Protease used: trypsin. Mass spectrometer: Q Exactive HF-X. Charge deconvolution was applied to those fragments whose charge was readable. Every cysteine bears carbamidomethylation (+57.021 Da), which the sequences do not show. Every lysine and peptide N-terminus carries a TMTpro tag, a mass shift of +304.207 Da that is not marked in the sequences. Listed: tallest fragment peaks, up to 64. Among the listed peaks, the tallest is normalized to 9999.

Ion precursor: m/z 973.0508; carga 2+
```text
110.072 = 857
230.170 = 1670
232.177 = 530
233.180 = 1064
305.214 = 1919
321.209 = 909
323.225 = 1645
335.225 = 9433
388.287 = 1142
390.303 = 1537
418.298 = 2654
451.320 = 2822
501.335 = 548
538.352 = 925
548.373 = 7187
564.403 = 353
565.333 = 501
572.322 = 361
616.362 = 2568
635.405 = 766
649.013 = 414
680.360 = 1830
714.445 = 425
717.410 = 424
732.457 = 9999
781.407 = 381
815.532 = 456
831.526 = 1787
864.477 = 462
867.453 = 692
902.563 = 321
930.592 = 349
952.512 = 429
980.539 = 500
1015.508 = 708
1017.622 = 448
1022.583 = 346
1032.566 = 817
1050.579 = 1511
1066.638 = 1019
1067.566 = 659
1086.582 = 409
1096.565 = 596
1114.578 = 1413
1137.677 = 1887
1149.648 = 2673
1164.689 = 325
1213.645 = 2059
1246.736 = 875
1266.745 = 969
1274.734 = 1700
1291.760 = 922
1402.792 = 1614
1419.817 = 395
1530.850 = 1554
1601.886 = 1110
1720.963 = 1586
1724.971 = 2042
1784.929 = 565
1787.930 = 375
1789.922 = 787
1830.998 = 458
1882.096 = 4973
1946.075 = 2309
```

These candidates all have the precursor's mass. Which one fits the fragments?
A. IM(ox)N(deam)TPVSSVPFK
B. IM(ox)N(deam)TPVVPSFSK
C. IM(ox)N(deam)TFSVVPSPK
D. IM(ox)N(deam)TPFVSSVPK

C - IM(ox)N(deam)TFSVVPSPK.

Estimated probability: 99%
Annotation:
ion	m/z
y1	451.320
y2	548.373
y3	635.405
y4	732.457
y5	831.526
y6	930.592
y7	1017.622
y8	1164.689
b1	418.298
b2	565.333
b3	680.360
b4	781.407
b6	1015.508
b7	1114.578
b8	1213.645
y4-H2O	714.445
b2-CH4SO	501.335
b3-CH4SO	616.362
b4-CH4SO	717.410
b5-CH4SO	864.477
b7-CH4SO	1050.579
b7-H2O	1096.565
b8-CH4SO	1149.648
a1	390.303
a7	1086.582
cleaved tag	305.214